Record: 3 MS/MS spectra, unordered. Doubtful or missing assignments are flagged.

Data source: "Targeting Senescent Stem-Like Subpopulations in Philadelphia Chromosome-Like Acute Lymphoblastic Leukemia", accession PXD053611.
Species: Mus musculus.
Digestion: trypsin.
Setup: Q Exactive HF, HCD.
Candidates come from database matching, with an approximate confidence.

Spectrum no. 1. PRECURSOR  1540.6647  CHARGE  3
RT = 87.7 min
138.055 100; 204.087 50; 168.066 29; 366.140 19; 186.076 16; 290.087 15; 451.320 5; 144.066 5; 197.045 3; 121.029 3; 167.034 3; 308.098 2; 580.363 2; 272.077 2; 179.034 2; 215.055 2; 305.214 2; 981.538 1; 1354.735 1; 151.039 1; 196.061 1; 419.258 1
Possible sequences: no confident match
Measured neutral mass: 4618.972 Da

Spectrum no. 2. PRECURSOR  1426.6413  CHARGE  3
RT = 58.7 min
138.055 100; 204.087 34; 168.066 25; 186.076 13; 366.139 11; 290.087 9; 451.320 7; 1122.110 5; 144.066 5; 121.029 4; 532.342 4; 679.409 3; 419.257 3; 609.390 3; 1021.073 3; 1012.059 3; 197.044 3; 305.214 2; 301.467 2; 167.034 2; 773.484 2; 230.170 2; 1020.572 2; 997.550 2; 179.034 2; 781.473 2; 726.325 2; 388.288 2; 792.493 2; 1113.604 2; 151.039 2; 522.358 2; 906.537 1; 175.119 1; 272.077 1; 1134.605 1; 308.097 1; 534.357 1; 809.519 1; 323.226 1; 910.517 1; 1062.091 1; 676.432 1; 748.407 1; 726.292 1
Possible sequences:
1. (+304.21)-NLFLN(+2236.76)HSETASAK(+304.21) isolated at M+1 | 90%
PTMs: a TMTpro tag on the N-terminus, an N-glycan of composition HexNAc4Hex5NeuGc2 on N5 and a TMTpro tag on K13 | Matched intensity: 87% | Measured neutral mass: 4276.902 Da (M+1 peak) | Order not shown by the fragments: T9-A10
Identified fragments: 451.320 is y1; 522.358 is y2; 609.390 is y3; 781.473 is y5; 910.517 is y6; 997.550 is y7; 1134.605 is y8; 419.257 is b1; 532.342 is b2; 679.409 is b3; 792.493 is b4; 906.537 is b5; 1113.604 is b7-NH3; 138.055 is ox HexNAc fragment; 144.066 is ox HexNAc fragment; 168.066 is ox HexNAc-2H2O; 186.076 is ox HexNAc-H2O; 204.087 is ox HexNAc; 290.087 is ox NeuGc-H2O; 308.097 is ox NeuGc; 366.139 is ox HexHexNAc; 748.407 is Y1^3+; 1020.572 is Y0^2+; 1122.110 is Y1^2+; 305.214 is whole tag; 1021.073 is Y0^2+ isotope

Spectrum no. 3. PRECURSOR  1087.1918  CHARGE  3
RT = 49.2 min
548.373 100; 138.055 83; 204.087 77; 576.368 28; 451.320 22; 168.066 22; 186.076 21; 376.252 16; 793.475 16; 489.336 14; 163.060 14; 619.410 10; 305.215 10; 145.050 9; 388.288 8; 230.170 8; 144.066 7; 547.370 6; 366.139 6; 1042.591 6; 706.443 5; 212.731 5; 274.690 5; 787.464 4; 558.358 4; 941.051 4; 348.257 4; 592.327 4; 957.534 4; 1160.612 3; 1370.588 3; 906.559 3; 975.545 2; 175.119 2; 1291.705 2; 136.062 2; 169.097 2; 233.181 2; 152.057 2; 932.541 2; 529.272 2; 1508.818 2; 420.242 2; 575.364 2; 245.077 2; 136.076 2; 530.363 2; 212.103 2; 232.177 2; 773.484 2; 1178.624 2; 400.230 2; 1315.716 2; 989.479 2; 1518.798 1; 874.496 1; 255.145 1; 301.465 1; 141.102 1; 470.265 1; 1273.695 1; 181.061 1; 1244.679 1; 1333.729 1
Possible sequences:
1. (+304.21)-ALSPN(+1378.48)STISSAPK(+304.21) | 90%
PTMs: a TMTpro tag on the N-terminus, an N-glycan of composition HexNAc2Hex6 on N5 and a TMTpro tag on K13 | Mass error: -2.6 ppm | Matched intensity: 83% | Measured neutral mass: 3258.554 Da | Order not shown by the fragments: P4-N5
Identified fragments: 451.320 is y1; 548.373 is y2; 274.690 is y2^2+; 619.410 is y3; 706.443 is y4; 793.475 is y5; 906.559 is y6; 376.252 is b1; 489.336 is b2; 576.368 is b3; 787.464 is b5; 874.496 is b6; 975.545 is b7; 1333.729 is b11; 530.363 is y2-H2O; 558.358 is b3-H2O; 957.534 is b7-H2O; 1244.679 is b10-H2O; 1315.716 is b11-H2O; 348.257 is a1; 138.055 is ox HexNAc fragment; 144.066 is ox HexNAc fragment; 168.066 is ox HexNAc-2H2O; 186.076 is ox HexNAc-H2O; 204.087 is ox HexNAc; 366.139 is ox HexHexNAc; 941.051 is Y0^2+; 1042.591 is Y1^2+; 141.102 is int. AP-CO; 169.097 is int. AP; 212.103 is int. PN; 305.215 is whole tag